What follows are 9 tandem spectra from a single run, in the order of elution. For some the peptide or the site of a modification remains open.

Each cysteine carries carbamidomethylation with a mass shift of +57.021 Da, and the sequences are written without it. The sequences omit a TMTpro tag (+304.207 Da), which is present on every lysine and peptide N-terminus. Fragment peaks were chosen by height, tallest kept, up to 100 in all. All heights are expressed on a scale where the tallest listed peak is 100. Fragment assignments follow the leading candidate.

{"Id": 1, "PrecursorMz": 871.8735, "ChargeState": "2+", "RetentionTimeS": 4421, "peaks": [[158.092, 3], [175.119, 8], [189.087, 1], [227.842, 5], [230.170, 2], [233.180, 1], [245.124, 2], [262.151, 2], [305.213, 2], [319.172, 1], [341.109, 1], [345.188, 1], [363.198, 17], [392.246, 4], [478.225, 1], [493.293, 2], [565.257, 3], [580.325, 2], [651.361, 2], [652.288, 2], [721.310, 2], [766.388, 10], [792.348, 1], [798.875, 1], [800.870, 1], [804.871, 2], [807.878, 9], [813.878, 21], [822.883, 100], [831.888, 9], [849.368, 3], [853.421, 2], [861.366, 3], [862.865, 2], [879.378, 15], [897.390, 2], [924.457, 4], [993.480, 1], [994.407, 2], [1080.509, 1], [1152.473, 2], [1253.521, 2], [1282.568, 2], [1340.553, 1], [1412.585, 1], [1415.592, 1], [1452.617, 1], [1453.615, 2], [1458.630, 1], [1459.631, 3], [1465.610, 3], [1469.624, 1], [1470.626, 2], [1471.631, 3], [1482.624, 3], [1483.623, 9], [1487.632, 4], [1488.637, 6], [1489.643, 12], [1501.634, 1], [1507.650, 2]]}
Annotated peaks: {"158.092": "y1-17", "175.119": "y1", "189.087": "TS internal", "245.124": "y2-17", "262.151": "y2", "305.213": "intact tag", "345.188": "y3-18", "363.198": "y3", "392.246": "b1", "478.225": "y4", "493.293": "b2", "565.257": "y5", "580.325": "b3", "651.361": "b4", "652.288": "y6", "721.310": "y7-98", "766.388": "b5", "792.348": "y8-98", "822.883": "prec-98^2", "853.421": "b6", "862.865": "prec-18^2", "879.378": "y9-98", "924.457": "b7", "993.480": "b8-98", "994.407": "y10-98", "1080.509": "b9-98", "1152.473": "y12-98", "1253.521": "y13-98", "1282.568": "b11-98"}
Rank 1: STSADSAS[+79.9663]SSDTSR (0.95)
Neutral mass: 1741.732 Da

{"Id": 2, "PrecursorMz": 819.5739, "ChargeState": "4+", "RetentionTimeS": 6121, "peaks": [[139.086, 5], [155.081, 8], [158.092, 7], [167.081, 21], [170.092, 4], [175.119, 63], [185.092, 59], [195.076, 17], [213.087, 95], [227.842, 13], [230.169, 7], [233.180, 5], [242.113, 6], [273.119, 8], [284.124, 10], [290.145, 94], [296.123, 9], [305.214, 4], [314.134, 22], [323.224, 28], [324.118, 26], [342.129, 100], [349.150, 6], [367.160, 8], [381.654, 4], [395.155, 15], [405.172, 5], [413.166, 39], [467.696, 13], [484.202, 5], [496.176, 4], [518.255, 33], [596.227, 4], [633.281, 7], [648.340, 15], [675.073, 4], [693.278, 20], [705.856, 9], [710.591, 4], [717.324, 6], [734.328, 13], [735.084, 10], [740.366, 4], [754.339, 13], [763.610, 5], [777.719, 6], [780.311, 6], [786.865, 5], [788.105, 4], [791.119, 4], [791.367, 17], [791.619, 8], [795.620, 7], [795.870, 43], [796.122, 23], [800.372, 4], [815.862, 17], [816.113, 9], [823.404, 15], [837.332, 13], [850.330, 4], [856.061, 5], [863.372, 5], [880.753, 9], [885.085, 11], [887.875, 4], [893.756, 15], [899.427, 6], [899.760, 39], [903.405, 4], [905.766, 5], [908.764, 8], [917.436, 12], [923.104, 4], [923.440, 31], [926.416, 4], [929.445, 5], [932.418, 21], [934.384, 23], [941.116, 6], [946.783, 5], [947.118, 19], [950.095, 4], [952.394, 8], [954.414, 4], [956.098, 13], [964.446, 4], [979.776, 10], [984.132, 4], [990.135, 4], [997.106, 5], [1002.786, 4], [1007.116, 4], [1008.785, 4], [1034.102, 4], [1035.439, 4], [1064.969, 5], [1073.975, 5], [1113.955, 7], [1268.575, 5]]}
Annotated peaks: {"158.092": "y1-17", "175.119": "y1", "305.214": "intact tag", "381.654": "y6-18^2", "467.696": "y8^2", "596.227": "y4", "693.278": "y5", "754.339": "b12-98^2", "780.311": "y6", "837.332": "y7", "926.416": "a6", "934.384": "y8", "954.414": "b6"}
Rank 1: TESGCDAEGRAS[+79.9663]PAEGSAGS[+79.9663]PGSPTCCR (0.55); TESGCDAEGRAS[+79.9663]PAEGS[+79.9663]AGSPGSPTCCR (0.15); TES[+79.9663]GCDAEGRASPAEGSAGS[+79.9663]PGSPTCCR (0.10)
Localization is not certain.
Neutral mass: 3274.266 Da

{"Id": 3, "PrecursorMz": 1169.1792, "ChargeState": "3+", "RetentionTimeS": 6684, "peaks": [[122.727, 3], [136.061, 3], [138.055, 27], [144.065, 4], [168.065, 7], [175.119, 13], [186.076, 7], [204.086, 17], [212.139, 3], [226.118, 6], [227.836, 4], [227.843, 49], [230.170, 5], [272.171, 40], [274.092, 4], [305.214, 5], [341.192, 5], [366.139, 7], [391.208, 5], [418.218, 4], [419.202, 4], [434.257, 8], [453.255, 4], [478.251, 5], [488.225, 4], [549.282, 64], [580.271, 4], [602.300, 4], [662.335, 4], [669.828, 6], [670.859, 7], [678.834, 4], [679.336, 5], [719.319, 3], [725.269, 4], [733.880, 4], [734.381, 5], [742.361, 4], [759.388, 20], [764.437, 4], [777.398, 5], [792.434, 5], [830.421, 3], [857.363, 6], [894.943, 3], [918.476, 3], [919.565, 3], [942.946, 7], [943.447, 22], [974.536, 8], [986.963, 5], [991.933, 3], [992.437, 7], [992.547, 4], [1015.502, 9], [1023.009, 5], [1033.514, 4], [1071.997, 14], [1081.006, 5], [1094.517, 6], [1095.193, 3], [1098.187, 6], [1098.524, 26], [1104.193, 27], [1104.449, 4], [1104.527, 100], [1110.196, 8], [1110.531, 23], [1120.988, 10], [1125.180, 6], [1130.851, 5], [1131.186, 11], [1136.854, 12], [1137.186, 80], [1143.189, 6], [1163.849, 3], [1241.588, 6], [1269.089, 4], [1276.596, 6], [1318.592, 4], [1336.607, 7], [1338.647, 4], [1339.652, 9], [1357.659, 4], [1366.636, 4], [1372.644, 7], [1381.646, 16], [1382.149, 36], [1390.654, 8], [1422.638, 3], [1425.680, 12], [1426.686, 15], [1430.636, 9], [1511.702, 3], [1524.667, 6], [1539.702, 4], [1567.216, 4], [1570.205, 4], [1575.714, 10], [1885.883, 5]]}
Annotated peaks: {"175.119": "y1", "272.171": "y2", "305.214": "intact tag", "341.192": "y3-98", "419.202": "PPSH internal", "434.257": "b1", "453.255": "PQAR internal", "478.251": "y4-98", "549.282": "b2", "580.271": "PPEGQA internal", "662.335": "y6-98", "669.828": "y13-98^2", "670.859": "b9^2", "733.880": "b11-98^2", "734.381": "b11-98^2+i", "759.388": "y7-98", "777.398": "b12-98^2", "830.421": "y8-98", "857.363": "y7", "942.946": "b15-98^2", "991.933": "b15^2", "992.437": "b15^2+i", "1015.502": "y10-98", "1338.647": "y13-98", "1425.680": "y14-98", "1426.686": "y14-98+i"}
Rank 1: EDPQARPLEGS[+79.9663]SSEDSPPEGQAPPSHS[+79.9663]PR (0.85); EDPQARPLEGSS[+79.9663]SEDSPPEGQAPPSHS[+79.9663]PR (0.10)
Localization is not certain.
Neutral mass: 3504.516 Da

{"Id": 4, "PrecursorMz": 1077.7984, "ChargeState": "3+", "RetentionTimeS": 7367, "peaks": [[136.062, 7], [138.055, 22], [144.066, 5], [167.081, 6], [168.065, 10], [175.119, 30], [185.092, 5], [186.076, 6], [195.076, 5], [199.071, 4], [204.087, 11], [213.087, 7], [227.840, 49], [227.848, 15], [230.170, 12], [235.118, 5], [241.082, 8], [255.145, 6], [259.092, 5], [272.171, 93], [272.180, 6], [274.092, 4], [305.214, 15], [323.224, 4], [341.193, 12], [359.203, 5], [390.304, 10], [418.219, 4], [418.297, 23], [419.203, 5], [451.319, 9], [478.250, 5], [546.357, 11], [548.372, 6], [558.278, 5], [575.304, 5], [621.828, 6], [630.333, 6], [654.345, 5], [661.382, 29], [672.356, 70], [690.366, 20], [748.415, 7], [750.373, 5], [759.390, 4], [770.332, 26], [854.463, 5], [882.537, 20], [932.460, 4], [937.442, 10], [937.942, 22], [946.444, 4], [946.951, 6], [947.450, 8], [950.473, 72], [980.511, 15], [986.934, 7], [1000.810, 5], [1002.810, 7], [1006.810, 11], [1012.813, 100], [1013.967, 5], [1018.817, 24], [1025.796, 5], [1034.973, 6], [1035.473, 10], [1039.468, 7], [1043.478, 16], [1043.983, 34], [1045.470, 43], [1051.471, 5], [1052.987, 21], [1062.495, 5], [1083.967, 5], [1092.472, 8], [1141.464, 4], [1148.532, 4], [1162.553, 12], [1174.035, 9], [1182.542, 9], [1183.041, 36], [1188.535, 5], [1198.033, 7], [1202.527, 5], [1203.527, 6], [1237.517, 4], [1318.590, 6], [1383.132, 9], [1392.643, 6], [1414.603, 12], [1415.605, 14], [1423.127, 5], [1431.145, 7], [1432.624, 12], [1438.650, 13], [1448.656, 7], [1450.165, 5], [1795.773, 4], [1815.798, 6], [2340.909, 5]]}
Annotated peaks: {"175.119": "y1", "255.145": "y2-17", "272.171": "y2", "305.214": "intact tag", "341.193": "y3-98", "390.304": "a1", "418.297": "b1", "419.203": "SPPH internal", "478.250": "y4-98", "546.357": "b2", "575.304": "y5-98", "630.333": "y12-98^2", "661.382": "b3", "672.356": "y6-98", "748.415": "b4", "759.390": "y7-98", "770.332": "y6", "932.460": "b6-18", "950.473": "b6", "1092.472": "y20-98^2", "1141.464": "y20^2", "1162.553": "b8", "1182.542": "b20-98^2"}
Rank 1: LQDSSDPDTGS[+79.9663]EEEGSSRLSPPHS[+79.9663]PR (0.40); LQDSSDPDT[+79.9663]GSEEEGSSRLSPPHS[+79.9663]PR (0.35); LQDSSDPDTGSEEEGSSRLS[+79.9663]PPHS[+79.9663]PR (0.10); LQDSSDPDTGSEEEGSS[+79.9663]RLSPPHS[+79.9663]PR (0.05)
Localization is not certain.
Neutral mass: 3230.373 Da

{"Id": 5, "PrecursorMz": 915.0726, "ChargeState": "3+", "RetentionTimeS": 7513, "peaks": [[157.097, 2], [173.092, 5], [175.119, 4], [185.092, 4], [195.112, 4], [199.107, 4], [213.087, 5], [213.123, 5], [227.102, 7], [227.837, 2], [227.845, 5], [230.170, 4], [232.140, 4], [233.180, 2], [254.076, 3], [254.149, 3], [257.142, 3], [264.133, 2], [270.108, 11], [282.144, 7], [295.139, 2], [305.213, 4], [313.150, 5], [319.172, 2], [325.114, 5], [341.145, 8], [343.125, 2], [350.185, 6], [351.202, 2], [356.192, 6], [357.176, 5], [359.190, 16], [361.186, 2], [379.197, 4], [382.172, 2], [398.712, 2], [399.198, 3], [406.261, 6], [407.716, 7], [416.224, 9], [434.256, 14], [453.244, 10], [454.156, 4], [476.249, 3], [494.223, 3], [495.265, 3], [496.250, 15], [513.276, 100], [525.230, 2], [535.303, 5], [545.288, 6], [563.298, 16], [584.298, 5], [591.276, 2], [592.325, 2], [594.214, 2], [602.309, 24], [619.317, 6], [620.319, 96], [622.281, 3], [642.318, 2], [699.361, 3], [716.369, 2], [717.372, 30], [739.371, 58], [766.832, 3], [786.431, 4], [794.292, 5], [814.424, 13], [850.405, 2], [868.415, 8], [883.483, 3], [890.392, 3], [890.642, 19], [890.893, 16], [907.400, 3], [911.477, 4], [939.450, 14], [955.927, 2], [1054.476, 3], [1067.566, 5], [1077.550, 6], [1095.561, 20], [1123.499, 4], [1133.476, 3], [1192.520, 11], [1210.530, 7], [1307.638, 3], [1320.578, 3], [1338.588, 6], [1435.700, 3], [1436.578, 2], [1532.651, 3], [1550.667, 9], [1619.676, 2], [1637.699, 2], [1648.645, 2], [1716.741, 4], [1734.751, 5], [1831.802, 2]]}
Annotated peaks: {"157.097": "PS-28 internal", "175.119": "y1", "185.092": "PS internal", "195.112": "PP internal", "199.107": "EP-28 internal", "213.087": "PD internal", "227.102": "EP internal", "232.140": "y2", "257.142": "y5^2", "264.133": "PPS-18 internal", "270.108": "PDG internal", "282.144": "PPS internal", "305.213": "intact tag", "313.150": "y6-17^2", "319.172": "y3", "341.145": "PDGA internal", "361.186": "y7-18^2", "379.197": "PPPS internal", "399.198": "y4-17", "406.261": "a1", "416.224": "y4", "434.256": "b1", "476.249": "PPPPS internal", "494.223": "PPSPD internal", "495.265": "y5-18", "496.250": "y5-17", "513.276": "y5", "525.230": "PSPDGA internal", "535.303": "a2", "545.288": "b2-18", "563.298": "b2", "591.276": "PPPSPD internal", "592.325": "a3", "602.309": "b3-18", "620.319": "b3", "642.318": "y6", "699.361": "b4-18", "717.372": "b4", "739.371": "y7", "786.431": "a5", "814.424": "b5", "850.405": "y8-18", "868.415": "y8", "883.483": "a6", "911.477": "b6", "939.450": "y9", "1054.476": "y10", "1067.566": "a8", "1077.550": "b8-18", "1095.561": "b8", "1123.499": "y11-98", "1210.530": "y12-98", "1307.638": "b10", "1338.588": "y14-98", "1435.700": "b12", "1436.578": "y14", "1550.667": "y16-98", "1637.699": "y17-98", "1648.645": "y16", "1734.751": "y18-98", "1831.802": "y19-98"}
Rank 1: EEGPPPPSPDGASS[+79.9663]DAEPEPPSGR (0.85); EEGPPPPSPDGAS[+79.9663]SDAEPEPPSGR (0.15)
Localization is not certain.
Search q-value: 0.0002
Neutral mass: 2742.196 Da

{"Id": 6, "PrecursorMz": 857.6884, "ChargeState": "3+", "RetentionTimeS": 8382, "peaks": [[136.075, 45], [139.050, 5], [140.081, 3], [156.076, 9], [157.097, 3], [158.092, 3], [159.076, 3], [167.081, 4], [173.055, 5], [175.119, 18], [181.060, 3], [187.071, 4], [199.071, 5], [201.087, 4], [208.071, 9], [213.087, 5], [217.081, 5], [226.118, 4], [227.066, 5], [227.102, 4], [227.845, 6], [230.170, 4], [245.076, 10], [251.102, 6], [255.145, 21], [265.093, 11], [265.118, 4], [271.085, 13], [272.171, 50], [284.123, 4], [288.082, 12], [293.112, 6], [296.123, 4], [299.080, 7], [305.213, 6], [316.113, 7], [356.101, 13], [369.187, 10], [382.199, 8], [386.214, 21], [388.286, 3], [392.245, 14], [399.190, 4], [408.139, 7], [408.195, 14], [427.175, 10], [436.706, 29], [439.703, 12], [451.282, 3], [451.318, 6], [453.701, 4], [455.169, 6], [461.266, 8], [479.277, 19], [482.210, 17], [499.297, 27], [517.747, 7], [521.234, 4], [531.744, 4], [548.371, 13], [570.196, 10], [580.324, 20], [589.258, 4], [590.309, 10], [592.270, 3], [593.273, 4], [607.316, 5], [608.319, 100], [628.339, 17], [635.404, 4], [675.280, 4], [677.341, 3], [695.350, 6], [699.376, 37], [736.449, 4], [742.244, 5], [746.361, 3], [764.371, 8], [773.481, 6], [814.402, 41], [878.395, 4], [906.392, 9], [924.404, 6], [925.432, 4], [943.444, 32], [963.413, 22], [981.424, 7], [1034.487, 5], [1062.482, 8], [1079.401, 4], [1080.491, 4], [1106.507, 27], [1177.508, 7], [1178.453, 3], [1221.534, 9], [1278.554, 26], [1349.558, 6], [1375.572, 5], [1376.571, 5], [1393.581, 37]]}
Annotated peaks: {"136.075": "imm. Y", "157.097": "GV internal", "158.092": "y1-17", "159.076": "DA-28 internal", "173.055": "DG internal", "175.119": "y1", "187.071": "DA internal", "199.071": "SE-18 internal", "201.087": "AE internal", "217.081": "SE internal", "227.066": "ED-18 internal", "245.076": "ED internal", "255.145": "y2-17", "265.118": "YE-28 internal", "272.171": "y2", "288.082": "DGD internal", "293.112": "YE internal", "305.213": "intact tag", "316.113": "EDA internal", "369.187": "y3-17", "386.214": "y3", "392.245": "b1", "399.190": "y7-17^2", "408.139": "DYE internal", "451.282": "a2", "461.266": "b2-18", "479.277": "b2", "499.297": "y4", "580.324": "a3", "590.309": "b3-18", "608.319": "b3", "628.339": "y5", "677.341": "b4-18", "695.350": "b4", "699.376": "y6", "764.371": "b5-98", "814.402": "y7", "924.404": "b6-98", "925.432": "y8-18", "943.444": "y8", "981.424": "b7-98", "1079.401": "b7", "1080.491": "b8-98", "1106.507": "y9", "1221.534": "y10", "1278.554": "y11", "1375.572": "y12-18", "1376.571": "y12-18+i", "1393.581": "y12"}
Rank 1: SSESS[+79.9663]CGVDGDYEDAELNPR (0.95)
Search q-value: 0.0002
Neutral mass: 2570.043 Da

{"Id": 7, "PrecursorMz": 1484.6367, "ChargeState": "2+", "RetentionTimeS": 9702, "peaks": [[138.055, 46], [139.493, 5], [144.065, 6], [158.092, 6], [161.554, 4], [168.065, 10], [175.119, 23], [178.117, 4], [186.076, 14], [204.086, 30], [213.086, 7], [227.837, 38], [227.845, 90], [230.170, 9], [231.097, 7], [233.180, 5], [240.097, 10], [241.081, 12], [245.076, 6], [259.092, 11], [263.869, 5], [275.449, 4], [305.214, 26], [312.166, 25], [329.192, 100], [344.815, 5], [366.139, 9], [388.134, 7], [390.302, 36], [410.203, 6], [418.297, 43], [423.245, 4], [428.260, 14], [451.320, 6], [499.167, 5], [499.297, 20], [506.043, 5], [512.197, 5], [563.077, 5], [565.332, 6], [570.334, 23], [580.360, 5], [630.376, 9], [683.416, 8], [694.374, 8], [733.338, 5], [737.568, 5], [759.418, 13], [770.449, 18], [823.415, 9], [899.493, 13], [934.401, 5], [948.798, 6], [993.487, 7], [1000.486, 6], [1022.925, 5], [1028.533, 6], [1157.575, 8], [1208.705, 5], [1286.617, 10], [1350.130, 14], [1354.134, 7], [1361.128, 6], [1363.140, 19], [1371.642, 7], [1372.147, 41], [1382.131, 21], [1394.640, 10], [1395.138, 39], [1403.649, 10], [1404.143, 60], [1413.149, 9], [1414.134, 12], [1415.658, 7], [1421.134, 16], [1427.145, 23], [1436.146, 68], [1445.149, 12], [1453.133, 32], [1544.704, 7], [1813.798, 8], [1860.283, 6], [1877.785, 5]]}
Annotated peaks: {"158.092": "y1-17", "175.119": "y1", "305.214": "intact tag", "312.166": "y3-17", "329.192": "y3", "388.134": "EEE internal", "390.302": "a1", "418.297": "b1", "428.260": "y4", "499.297": "y5", "565.332": "b2", "570.334": "y6", "630.376": "b3-64", "683.416": "y7", "694.374": "b3", "759.418": "b4-64", "770.449": "y8", "823.415": "b4", "899.493": "y9", "993.487": "b6-98", "1028.533": "y10", "1157.575": "y11", "1286.617": "y12", "1415.658": "y13", "1544.704": "y14", "1813.798": "y17-64", "1877.785": "y17"}
Rank 1: IM[+15.9949]EET[+79.9663]SGM[+15.9949]EEEEEEESIAAVPGR (0.50); IM[+15.9949]EETS[+79.9663]GM[+15.9949]EEEEEEESIAAVPGR (0.50)
Localization is not certain.
Neutral mass: 2967.259 Da

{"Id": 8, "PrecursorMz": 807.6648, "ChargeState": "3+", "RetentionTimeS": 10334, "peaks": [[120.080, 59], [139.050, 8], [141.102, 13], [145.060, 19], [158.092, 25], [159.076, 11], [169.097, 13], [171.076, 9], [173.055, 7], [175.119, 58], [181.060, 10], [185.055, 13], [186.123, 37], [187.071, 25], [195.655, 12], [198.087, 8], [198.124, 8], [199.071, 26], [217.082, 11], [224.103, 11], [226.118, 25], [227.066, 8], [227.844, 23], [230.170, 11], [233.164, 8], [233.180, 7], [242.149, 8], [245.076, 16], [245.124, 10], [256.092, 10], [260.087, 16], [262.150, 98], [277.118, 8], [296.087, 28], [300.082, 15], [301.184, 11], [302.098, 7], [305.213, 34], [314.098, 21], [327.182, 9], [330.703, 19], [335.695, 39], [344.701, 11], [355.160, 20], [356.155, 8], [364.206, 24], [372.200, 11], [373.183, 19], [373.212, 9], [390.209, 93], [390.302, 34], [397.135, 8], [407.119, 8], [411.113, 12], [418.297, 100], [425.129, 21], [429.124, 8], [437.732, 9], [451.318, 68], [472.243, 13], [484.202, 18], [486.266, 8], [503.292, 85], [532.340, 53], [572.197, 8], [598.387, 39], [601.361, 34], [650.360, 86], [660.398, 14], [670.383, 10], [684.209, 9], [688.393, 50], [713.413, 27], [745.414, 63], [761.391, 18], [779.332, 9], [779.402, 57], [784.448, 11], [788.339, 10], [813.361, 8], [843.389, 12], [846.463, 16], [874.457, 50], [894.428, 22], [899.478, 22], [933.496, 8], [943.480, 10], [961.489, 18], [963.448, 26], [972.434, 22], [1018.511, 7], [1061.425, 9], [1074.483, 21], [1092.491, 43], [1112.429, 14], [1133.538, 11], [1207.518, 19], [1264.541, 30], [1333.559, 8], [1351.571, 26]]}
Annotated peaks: {"120.080": "imm. F", "145.060": "SG internal", "158.092": "y1-17", "159.076": "GE-28 internal", "173.055": "GD internal", "175.119": "y1", "187.071": "GE internal", "199.071": "ES-18 internal", "217.082": "ES internal", "227.066": "DE-18 internal", "242.149": "LQ internal", "245.076": "DE internal", "245.124": "y2-17", "260.087": "SGD internal", "262.150": "y2", "277.118": "EF internal", "302.098": "GDE internal", "305.213": "intact tag", "372.200": "y3-18", "373.183": "y3-17", "390.209": "y3", "390.302": "a1", "418.297": "b1", "486.266": "y4-17", "503.292": "y4", "532.340": "b2", "601.361": "b3-98", "650.360": "y5", "688.393": "b4-98", "745.414": "b5-98", "761.391": "y6-18", "779.402": "y6", "843.389": "b5", "874.457": "b6-98", "894.428": "y7", "961.489": "b7-98", "963.448": "y8-98", "972.434": "b6", "1018.511": "b8-98", "1061.425": "y8", "1092.491": "y9-98", "1133.538": "b9-98", "1207.518": "y10-98", "1264.541": "y11-98", "1351.571": "y12-98"}
Rank 1: INS[+79.9663]SGESGDES[+79.9663]DEFLQSR (0.90); INSS[+79.9663]GESGDES[+79.9663]DEFLQSR (0.05)
Localization is not certain.
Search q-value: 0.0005
Neutral mass: 2419.973 Da

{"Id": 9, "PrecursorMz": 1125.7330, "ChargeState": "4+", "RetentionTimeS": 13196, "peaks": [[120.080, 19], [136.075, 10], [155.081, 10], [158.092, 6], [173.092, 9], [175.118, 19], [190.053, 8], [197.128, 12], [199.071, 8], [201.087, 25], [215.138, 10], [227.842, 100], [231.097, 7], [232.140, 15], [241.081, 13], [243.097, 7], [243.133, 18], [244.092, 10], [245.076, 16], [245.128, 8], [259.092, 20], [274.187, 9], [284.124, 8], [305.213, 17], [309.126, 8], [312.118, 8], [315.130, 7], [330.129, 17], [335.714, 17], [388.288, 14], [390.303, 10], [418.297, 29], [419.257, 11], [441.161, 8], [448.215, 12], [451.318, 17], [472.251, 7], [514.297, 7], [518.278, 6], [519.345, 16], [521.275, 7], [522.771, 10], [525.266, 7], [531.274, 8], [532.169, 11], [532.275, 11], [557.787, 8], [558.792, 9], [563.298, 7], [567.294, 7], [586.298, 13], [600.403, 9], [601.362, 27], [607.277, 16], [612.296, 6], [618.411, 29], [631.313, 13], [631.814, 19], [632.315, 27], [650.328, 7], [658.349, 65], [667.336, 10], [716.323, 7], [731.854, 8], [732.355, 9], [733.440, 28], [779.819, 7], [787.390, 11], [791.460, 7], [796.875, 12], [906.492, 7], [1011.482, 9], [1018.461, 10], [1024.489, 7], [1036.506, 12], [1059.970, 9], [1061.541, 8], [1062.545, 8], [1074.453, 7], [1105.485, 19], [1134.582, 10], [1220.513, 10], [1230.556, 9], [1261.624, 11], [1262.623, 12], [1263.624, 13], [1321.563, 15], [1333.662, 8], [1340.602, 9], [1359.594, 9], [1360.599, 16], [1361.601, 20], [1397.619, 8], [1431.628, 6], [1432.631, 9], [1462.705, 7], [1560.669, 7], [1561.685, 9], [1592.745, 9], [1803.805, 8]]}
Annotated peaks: {"158.092": "y1-17", "175.118": "y1", "232.140": "y2", "305.213": "intact tag", "312.118": "EEA-18 internal", "330.129": "EEA internal", "419.257": "b1", "448.215": "y4", "601.362": "b3-98", "658.349": "y6", "787.390": "y7", "1011.482": "b6", "1018.461": "y9", "1105.485": "y10", "1220.513": "y11", "1321.563": "y12", "1340.602": "b9", "1397.619": "b10", "1431.628": "y13-18", "1432.631": "y13-18+i", "1560.669": "y14-18", "1561.685": "y14-18+i"}
Rank 1: NLS[+79.9663]PSQEEAGLEDGVS[+79.9663]GEISDTELEQTDSCAEPLSEGR (0.35); NLS[+79.9663]PSQEEAGLEDGVSGEIS[+79.9663]DTELEQTDSCAEPLSEGR (0.30); NLS[+79.9663]PSQEEAGLEDGVSGEISDT[+79.9663]ELEQTDSCAEPLSEGR (0.15)
Localization is not certain.
Neutral mass: 4498.903 Da

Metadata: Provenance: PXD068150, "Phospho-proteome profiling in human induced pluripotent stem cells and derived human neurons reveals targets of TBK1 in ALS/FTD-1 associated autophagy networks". Species: Homo sapiens. Sample details: method: TMTpro 18-plex, Orbitrap HCD MS2. Digestion enzyme: trypsin. Dissociation method: HCD.